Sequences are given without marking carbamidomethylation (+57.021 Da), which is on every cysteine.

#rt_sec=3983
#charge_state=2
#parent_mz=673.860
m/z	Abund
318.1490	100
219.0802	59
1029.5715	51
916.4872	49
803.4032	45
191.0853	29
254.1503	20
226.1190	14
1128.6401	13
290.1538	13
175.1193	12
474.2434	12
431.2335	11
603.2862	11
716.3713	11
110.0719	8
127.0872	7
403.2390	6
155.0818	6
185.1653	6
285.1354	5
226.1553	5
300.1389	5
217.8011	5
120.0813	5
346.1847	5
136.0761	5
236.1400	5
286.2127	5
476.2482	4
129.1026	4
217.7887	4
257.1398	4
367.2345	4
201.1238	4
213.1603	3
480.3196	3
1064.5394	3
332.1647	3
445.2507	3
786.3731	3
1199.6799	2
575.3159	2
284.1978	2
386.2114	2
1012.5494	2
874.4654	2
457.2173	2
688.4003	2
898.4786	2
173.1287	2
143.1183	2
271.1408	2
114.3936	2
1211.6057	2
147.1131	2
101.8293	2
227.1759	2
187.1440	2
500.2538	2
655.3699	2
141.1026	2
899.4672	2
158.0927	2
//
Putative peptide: M[Oxidation]AVILSLEQGNR, 0.99
Modified residues: oxidation on M1 | Formula: C56H99N17O19S | Intensity explained: 81% | Cleavages seen: 10 of 11 | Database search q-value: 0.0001 | Protein: TP53-binding protein 1 (TP53BP1, Q12888) | Location: 1584-1595
Ions assigned:
* 318.1490 = b3
* 219.0802 = b2
* 1029.5715 = y9
* 916.4872 = y8
* 803.4032 = y7
* 191.0853 = a2
* 254.1503 = b3-CH4SO
* 1128.6401 = y10
* 290.1538 = a3
* 175.1193 = y1
* 474.2434 = y4
* 431.2335 = b4
* 603.2862 = y5
* 716.3713 = y6
* 403.2390 = a4
* 155.0818 = b2-CH4SO
* 185.1653 = internal VI-CO
* 300.1389 = b3-H2O
* 346.1847 = y3
* 367.2345 = b4-CH4SO
* 201.1238 = internal LS
* 213.1603 = internal VI
* 480.3196 = b5-CH4SO
* 786.3731 = y7-NH3
* 1199.6799 = y11
* 284.1978 = internal AVI
* 1012.5494 = y9-NH3
* 457.2173 = y4-NH3
* 898.4786 = y8-H2O
* 173.1287 = internal LS-CO
* 227.1759 = internal IL
* 899.4672 = y8-NH3
* 158.0927 = y1-NH3

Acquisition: The biological material was derived from Homo sapiens. Experimental condition: strain: U2OS; material: cells; treatment: MG132 (proteasome inhibitor); dose: 10 µM; time: 4 h; medium: DMEM with 10% fetal bovine serum; extract: diGly (K-ε-GG) antibody enrichment; fraction: pool P2. Proteolytic enzyme: trypsin. Fragmentation: HCD; instrument: Q Exactive.